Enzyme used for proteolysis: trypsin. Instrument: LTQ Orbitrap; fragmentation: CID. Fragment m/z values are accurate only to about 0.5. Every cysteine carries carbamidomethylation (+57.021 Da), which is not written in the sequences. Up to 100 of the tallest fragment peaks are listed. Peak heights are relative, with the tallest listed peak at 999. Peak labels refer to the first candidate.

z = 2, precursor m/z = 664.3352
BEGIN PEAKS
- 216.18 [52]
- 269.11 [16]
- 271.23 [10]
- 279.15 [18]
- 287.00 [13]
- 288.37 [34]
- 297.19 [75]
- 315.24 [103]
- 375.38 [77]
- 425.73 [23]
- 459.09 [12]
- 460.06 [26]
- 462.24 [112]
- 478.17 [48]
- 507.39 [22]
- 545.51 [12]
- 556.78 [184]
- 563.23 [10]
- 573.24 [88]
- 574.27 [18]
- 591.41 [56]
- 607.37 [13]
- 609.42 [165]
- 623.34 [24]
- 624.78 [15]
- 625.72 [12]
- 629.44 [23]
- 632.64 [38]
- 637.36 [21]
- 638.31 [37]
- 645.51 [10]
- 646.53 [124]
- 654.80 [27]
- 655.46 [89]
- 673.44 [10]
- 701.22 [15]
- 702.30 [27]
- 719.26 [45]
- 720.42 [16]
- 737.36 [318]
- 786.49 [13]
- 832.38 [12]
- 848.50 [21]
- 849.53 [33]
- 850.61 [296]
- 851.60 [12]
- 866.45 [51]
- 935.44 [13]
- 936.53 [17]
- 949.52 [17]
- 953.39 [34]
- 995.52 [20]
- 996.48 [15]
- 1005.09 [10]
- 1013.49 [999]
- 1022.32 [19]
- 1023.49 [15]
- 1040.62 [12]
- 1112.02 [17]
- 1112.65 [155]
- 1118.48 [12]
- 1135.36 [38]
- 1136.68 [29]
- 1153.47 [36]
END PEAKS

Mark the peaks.
  297.19 b3-H2O
  315.24 b3
  375.38 y3
  425.73 y7 2+
  460.06 b4-H2O
  462.24 y4
  478.17 b4
  507.39 y8 2+
  573.24 b5-H2O
  609.42 y5
  655.46 parent-H2O 2+
  702.30 b6-NH3
  737.36 y6
  848.50 b7-H2O
  849.53 b7-NH3
  850.61 y7
  851.60 y7 isotope
  866.45 b7
  953.39 b8
  995.52 y8-H2O
  1013.49 y8
  1136.68 b10-NH3
  1153.47 b10

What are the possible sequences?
{"NSLYLQM(ox)STVR": 0.99}

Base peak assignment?
m/z 1013.49, ion y8, the last 8 residues (YLQMSTVR), charge 1+.